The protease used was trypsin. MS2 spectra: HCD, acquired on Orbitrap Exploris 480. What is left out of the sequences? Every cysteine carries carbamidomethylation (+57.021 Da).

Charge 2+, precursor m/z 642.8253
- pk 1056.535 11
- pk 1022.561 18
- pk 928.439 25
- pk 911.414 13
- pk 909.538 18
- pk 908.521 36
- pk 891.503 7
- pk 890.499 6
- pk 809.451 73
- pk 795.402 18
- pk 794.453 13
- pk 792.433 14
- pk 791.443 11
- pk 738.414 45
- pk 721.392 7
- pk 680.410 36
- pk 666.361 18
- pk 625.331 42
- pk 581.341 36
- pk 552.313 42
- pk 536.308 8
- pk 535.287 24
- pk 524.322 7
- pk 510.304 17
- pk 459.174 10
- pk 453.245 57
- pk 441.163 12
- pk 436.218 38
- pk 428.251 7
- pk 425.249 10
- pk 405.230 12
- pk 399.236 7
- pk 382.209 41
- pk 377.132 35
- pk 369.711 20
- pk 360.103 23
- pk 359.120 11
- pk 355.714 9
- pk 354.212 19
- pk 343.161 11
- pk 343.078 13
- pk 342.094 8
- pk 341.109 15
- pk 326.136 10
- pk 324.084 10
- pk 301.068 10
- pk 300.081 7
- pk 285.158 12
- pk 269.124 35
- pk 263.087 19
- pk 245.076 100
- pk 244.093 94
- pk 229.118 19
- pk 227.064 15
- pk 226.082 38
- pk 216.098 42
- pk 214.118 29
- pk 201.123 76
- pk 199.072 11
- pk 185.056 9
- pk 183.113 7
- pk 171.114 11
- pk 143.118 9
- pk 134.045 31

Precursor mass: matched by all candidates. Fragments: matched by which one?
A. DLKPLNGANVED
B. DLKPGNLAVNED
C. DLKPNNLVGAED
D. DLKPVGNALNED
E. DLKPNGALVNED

B, peptide DLKPGNLAVNED.

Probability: 0.99
Annotated peaks: y2-H2O (245.076); int NE (244.093); a2 (201.123); b8 (809.451); int PGNLA (453.245); b7 (738.414); b6 (625.331); int PGNLAV (552.313); int NE-CO (216.098); int PGNL (382.209); int NE-H2O (226.082); b9 (908.521); y3 (377.132); int PGN (269.124); y1 (134.045); int VN (214.118); y9 (928.439); y3-NH3 (360.103); b7^2+ (369.711); y2 (263.087); b2 (229.118); b10 (1022.561); b8-NH3 (792.433); y9-NH3 (911.414); int GNL (285.158); b8^2+ (405.230); int AV (171.114); y10 (1056.535); int VNE (343.161); y3-H2O (359.120); b8-H2O (791.443); y4-NH3 (459.174); int AV-CO (143.118); b7-NH3 (721.392); b9-NH3 (891.503)